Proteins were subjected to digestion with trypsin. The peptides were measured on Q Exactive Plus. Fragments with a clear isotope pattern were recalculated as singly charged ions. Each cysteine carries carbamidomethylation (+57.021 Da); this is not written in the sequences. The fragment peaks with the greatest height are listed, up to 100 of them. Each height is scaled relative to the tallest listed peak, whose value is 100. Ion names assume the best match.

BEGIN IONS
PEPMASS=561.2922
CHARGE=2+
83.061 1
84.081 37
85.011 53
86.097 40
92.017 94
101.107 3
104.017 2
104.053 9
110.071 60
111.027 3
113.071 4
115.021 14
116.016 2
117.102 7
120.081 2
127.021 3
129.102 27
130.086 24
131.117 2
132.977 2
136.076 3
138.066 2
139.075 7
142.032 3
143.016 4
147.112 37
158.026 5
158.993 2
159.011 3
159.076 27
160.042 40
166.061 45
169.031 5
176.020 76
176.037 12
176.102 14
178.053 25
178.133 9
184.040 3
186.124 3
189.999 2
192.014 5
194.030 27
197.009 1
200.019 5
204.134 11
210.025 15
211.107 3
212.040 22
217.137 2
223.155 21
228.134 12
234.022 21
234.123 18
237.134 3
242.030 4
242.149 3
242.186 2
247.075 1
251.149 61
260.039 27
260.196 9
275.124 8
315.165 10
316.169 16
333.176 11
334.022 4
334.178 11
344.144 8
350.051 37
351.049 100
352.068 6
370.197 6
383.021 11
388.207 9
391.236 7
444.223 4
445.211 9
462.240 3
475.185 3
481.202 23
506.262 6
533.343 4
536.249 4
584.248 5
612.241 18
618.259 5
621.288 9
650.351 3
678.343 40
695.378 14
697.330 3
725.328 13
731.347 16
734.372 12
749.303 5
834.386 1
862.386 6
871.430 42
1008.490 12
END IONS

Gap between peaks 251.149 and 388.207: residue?
The step is 137.058; histidine (H) has residue mass 137.059 and matches it.

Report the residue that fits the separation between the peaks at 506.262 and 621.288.
The difference is 115.026, which corresponds to aspartate (D), residue mass 115.027.

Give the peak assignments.
251.149 → b2
110.071 → Imm-H
871.430 → y7
86.097 → Imm-L/I
84.081 → Imm-K-NH3
147.112 → y1
129.102 → y1-H2O
130.086 → y1-NH3
481.202 → int HLDD
223.155 → a2
731.347 → b6
1008.490 → y8
734.372 → y6
621.288 → y5
388.207 → b3
104.053 → Imm-M
260.196 → y2
344.144 → int LDD
391.236 → y3
862.386 → b7
370.197 → b3-H2O
506.262 → y4
101.107 → Imm-K
475.185 → int LDDM
242.186 → y2-H2O
834.386 → a7

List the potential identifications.
1. IHHLDDMLK, 99%